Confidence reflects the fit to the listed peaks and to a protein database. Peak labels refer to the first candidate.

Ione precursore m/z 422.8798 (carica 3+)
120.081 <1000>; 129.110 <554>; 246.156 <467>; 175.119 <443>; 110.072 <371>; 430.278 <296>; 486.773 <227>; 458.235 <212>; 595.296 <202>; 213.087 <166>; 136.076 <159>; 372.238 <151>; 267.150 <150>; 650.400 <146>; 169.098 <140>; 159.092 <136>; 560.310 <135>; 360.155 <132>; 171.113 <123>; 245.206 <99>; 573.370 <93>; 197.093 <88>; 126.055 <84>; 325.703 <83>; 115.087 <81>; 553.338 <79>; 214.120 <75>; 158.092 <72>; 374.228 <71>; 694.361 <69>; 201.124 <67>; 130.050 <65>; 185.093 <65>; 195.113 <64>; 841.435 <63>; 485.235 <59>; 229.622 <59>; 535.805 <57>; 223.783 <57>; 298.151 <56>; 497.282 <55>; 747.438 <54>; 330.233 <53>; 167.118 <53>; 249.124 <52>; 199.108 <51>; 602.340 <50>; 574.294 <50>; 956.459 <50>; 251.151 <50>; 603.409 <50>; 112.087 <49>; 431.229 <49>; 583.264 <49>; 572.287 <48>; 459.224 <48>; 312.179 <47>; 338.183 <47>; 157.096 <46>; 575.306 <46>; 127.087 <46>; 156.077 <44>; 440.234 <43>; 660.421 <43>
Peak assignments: 175.119 = y1 | 246.156 = y2 | 458.235 = y4 | 229.622 = y4++ | 595.296 = y5 | 298.151 = y5++ | 694.361 = y6 | 841.435 = y7 | 956.459 = y8 | 214.120 = b2 | 158.092 = y1-NH3 | 197.093 = b2-NH3 | 185.093 = int PD-CO | 213.087 = int PD | 360.155 = int PDF | 459.224 = int PDFV | 110.072 = immonium H | 112.087 = immonium R-NH3 | 120.081 = immonium F
Candidate: VNPDFVHPDAR (0.99)
Chemical formula: C56H83N17O17
Calculated monoisotopic mass: 1265.6153 Da
Explained intensity: 47%
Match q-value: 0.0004
Protein: Protein kinase C gamma type (PRKCG, P05129)
Protein positions: 676-686
Taxon: Homo sapiens
Neutral mass: 1265.618 Da
Specificity: one end was not made by the enzyme
Order not fixed by the main ion series: V1-N2, P8-D9

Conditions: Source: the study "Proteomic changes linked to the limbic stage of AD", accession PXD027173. Organism(s): Homo sapiens. Experimental condition: material: brain tissue, entorhinal cortex; clinical group: Alzheimer's disease (Braak stage III-IV); extract: NAS-d3 chemical acetylation, unenriched peptides (global proteome and acetylome). Proteins were subjected to digestion with trypsin. Recorded with HCD fragmentation (instrument: Q Exactive HF).